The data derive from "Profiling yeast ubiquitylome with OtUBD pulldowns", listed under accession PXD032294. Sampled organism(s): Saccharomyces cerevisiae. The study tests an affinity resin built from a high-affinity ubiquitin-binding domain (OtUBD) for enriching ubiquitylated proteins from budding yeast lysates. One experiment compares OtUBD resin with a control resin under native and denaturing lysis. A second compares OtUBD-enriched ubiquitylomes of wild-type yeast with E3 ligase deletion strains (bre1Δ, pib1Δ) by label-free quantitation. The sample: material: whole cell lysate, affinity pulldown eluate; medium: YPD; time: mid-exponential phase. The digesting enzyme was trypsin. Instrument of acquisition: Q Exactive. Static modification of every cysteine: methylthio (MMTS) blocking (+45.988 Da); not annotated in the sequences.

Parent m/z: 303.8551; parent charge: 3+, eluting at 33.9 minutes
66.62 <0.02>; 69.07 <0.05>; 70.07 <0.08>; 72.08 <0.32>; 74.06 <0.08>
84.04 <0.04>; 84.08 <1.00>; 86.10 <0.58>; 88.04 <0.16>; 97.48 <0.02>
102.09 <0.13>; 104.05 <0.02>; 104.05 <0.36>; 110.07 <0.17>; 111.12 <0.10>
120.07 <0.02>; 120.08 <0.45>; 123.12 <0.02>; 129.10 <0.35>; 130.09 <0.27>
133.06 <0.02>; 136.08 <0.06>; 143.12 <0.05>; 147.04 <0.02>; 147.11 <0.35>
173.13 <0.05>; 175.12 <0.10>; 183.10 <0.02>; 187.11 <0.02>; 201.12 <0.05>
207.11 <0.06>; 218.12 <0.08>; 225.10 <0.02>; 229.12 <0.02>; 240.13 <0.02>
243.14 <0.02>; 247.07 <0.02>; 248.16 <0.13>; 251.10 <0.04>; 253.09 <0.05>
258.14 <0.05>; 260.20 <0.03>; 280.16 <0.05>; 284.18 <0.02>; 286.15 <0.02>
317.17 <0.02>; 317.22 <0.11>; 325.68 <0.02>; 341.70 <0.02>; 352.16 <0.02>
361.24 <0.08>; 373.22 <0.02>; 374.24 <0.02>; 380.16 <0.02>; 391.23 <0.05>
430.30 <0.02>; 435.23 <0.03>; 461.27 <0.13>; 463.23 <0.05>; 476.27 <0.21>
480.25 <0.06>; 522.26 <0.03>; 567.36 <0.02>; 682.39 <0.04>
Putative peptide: KVDHLGIK - 0.99
Chemical formula: C41H72N12O11; Theoretical neutral mass: 908.5444 Da; Intensity explained: 57%; Source protein: Carboxypeptidase Y-deficient protein 8 (PEP8, P40335); Residues: 64-71; Taxon: Saccharomyces cerevisiae; Residues whose order the peaks leave open: none
Annotated peaks: 147.11 (y1), 74.06 (y1^2), 260.20 (y2), 317.22 (y3), 430.30 (y4), 567.36 (y5), 284.18 (y5^2), 682.39 (y6), 341.70 (y6^2), 391.23 (y7^2), 480.25 (b4), 325.68 (b6^2), 129.10 (y1-18), 130.09 (y1-17), 463.23 (b4-17), 317.17 (b6-17^2), 373.22 (b7-18^2), 352.16 (int. VDH), 72.08 (imm(V)), 84.08 (imm(K-17)), 86.10 (imm(L/I)), 88.04 (imm(D)), 110.07 (imm(H))